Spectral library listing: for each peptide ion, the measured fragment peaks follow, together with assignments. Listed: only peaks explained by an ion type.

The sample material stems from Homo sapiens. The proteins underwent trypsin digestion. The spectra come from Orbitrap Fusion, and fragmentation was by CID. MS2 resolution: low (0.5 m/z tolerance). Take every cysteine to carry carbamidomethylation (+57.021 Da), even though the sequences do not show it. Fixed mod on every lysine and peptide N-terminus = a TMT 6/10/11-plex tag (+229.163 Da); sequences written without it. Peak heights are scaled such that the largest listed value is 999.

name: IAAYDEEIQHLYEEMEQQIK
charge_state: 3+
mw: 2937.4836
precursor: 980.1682
peakList:
  - [1540.69, 174, "y10 isotope"]
  - [1539.85, 192, "y10"]
  - [1427.69, 399, "y9 isotope"]
  - [1426.71, 709, "y9"]
  - [1282.38, 999, "b19^2+"]
  - [1264.49, 279, "y8 isotope"]
  - [1263.66, 521, "y8"]
  - [1262.65, 472, "b9"]
  - [1225.74, 839, "b18^2+"]
  - [1161.87, 466, "b17^2+"]
  - [1134.60, 570, "y7 or b8"]
  - [1097.87, 350, "b16^2+"]
  - [1088.86, 461, "y15^2+"]
  - [1033.22, 428, "b15^2+"]
  - [1021.46, 214, "b7"]
  - [1005.56, 319, "y6"]
  - [967.75, 334, "b14^2+"]
  - [959.73, 303, "y13^2+"]
  - [903.07, 783, "y12^2+ or b13^2+"]
  - [838.77, 533, "b12^2+ or y11^2+"]
  - [763.42, 391, "b5"]
  - [757.39, 988, "b11^2+"]
  - [745.52, 199, "y4"]
  - [700.65, 815, "b10^2+"]
  - [617.38, 394, "y3"]
  - [489.33, 165, "y2"]
  - [376.15, 418, "y1"]
Confidence in the match: high, 99%

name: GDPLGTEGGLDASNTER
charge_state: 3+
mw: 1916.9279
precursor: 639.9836
peakList:
  - [1019.48, 91, "y10"]
  - [1014.53, 148, "b9 isotope"]
  - [1013.49, 402, "b9"]
  - [956.51, 143, "b8"]
  - [905.50, 105, "y8"]
  - [899.51, 291, "b7"]
  - [872.56, 128, "b16^2+"]
  - [863.56, 158, "b16-H2O^2+"]
  - [793.38, 234, "y7 isotope"]
  - [792.38, 893, "y7"]
  - [775.33, 165, "y7-NH3"]
  - [774.39, 161, "y7-H2O"]
  - [771.41, 79, "b6 isotope"]
  - [770.44, 231, "b6"]
  - [700.53, 597, "b13^2+"]
  - [678.35, 98, "y6 isotope"]
  - [677.32, 354, "y6"]
  - [669.38, 83, "b5"]
  - [659.33, 161, "y6-H2O"]
  - [656.88, 646, "b12^2+"]
  - [621.53, 424, "b11^2+"]
  - [613.38, 139, "b4 isotope"]
  - [612.35, 631, "b4"]
  - [607.51, 125, "y5 isotope"]
  - [606.38, 675, "y5"]
  - [563.83, 999, "b10^2+"]
  - [520.26, 115, "y4 isotope"]
  - [519.28, 363, "y4"]
  - [510.28, 121, "y10^2+"]
  - [507.42, 610, "b9^2+"]
  - [501.29, 266, "y4-H2O or y10-H2O^2+"]
  - [498.27, 81, "b9-H2O^2+"]
  - [481.64, 84, "y9^2+"]
  - [478.83, 167, "b8^2+"]
  - [469.77, 81, "b8-H2O^2+"]
  - [405.21, 179, "y3"]
  - [402.21, 215, "b2"]
  - [304.19, 165, "y2"]
Confidence in the match: high, 99%

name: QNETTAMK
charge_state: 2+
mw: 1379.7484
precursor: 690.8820
peakList:
  - [1024.54, 262, "y7 isotope"]
  - [1023.52, 999, "y7"]
  - [1005.53, 446, "b7"]
  - [909.45, 313, "y6"]
  - [875.44, 256, "b6 isotope"]
  - [874.42, 535, "b6"]
  - [856.40, 173, "b6-H2O"]
  - [803.43, 234, "b5"]
  - [781.53, 210, "y5 isotope"]
  - [780.47, 856, "y5"]
  - [702.37, 209, "b4"]
  - [681.73, 992, "precursor-H2O^2+"]
  - [680.48, 192, "y4 isotope"]
  - [679.35, 485, "y4"]
  - [602.24, 238, "b3 isotope"]
  - [601.31, 642, "b3"]
  - [578.38, 510, "y3"]
  - [573.34, 174, "a3"]
  - [507.30, 383, "y2"]
  - [472.28, 323, "b2"]
  - [377.22, 185, "y1 isotope"]
  - [376.26, 886, "y1"]
  - [358.18, 599, "b1"]
  - [330.22, 266, "a1"]
Confidence in the match: high, 99%

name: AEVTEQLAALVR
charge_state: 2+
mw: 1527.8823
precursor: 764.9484
peakList:
  - [1355.70, 57, "b11 isotope"]
  - [1354.79, 92, "b11"]
  - [1100.69, 212, "y10 isotope"]
  - [1099.65, 533, "y10"]
  - [1081.57, 49, "y10-H2O"]
  - [1001.59, 118, "y9 isotope"]
  - [1000.57, 331, "y9"]
  - [900.57, 108, "y8 isotope"]
  - [899.49, 324, "y8"]
  - [888.61, 67, "b6 isotope"]
  - [887.51, 338, "b6"]
  - [770.47, 202, "y7"]
  - [759.56, 130, "b5"]
  - [756.12, 999, "precursor-H2O^2+"]
  - [754.57, 49, "y7-NH3 isotope"]
  - [753.51, 125, "y7-NH3"]
  - [741.27, 63, "b5-H2O"]
  - [642.41, 97, "y6"]
  - [631.31, 63, "b4 isotope"]
  - [630.42, 358, "b4"]
  - [612.38, 168, "b4-H2O"]
  - [529.34, 252, "b3 or y5"]
  - [430.37, 287, "b2"]
  - [412.24, 61, "b2-H2O"]
  - [402.26, 68, "a2"]
Confidence in the match: high, 99%

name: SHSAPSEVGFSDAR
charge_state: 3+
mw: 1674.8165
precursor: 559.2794
peakList:
  - [1065.45, 43, "y10 isotope"]
  - [1064.43, 70, "y10"]
  - [751.42, 110, "y7"]
  - [716.12, 516, "b12^2+"]
  - [652.35, 373, "y6"]
  - [613.40, 117, "b4 isotope"]
  - [612.35, 641, "b4"]
  - [595.33, 129, "y5"]
  - [594.36, 53, "b4-H2O"]
  - [584.33, 44, "a4"]
  - [553.44, 280, "precursor-H2O^3+"]
  - [541.38, 273, "b3 or b9^2+"]
  - [532.96, 999, "y10^2+"]
  - [524.01, 92, "y10-H2O^2+"]
  - [512.96, 461, "b8^2+"]
  - [463.37, 513, "b7^2+"]
  - [448.18, 89, "y4"]
  - [398.92, 40, "b6^2+"]
  - [361.30, 48, "y3"]
  - [306.66, 90, "b4^2+"]
  - [271.17, 72, "b3^2+"]
  - [246.11, 283, "y2"]
Confidence in the match: high, 99%

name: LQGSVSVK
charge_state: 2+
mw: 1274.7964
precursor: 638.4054
peakList:
  - [934.58, 318, "y7 isotope"]
  - [933.57, 976, "y7"]
  - [917.57, 125, "y7-NH3 isotope"]
  - [916.55, 332, "y7-NH3"]
  - [915.60, 126, "y7-H2O"]
  - [901.57, 118, "b7 isotope"]
  - [900.58, 276, "b7"]
  - [882.54, 286, "b7-H2O"]
  - [806.50, 277, "y6 isotope"]
  - [805.51, 999, "y6"]
  - [802.50, 140, "b6 isotope"]
  - [801.53, 471, "b6"]
  - [783.47, 79, "b6-H2O"]
  - [749.40, 113, "y5 isotope"]
  - [748.50, 248, "y5"]
  - [715.48, 124, "b5 isotope"]
  - [714.47, 431, "b5"]
  - [696.44, 132, "b5-H2O"]
  - [686.48, 147, "a5"]
  - [661.55, 304, "y4"]
  - [629.69, 957, "precursor-H2O^2+"]
  - [616.44, 120, "b4 isotope"]
  - [615.37, 440, "b4"]
  - [587.36, 72, "a4"]
  - [563.39, 217, "y3 isotope"]
  - [562.34, 879, "y3"]
  - [528.31, 261, "b3"]
  - [476.27, 73, "y2 isotope"]
  - [475.34, 347, "y2"]
  - [472.28, 116, "b2 isotope"]
  - [471.33, 697, "b2"]
  - [443.29, 122, "a2"]
  - [377.23, 113, "y1 isotope"]
  - [376.29, 823, "y1"]
  - [343.22, 975, "b1"]
  - [315.23, 374, "a1"]
Confidence in the match: high, 99%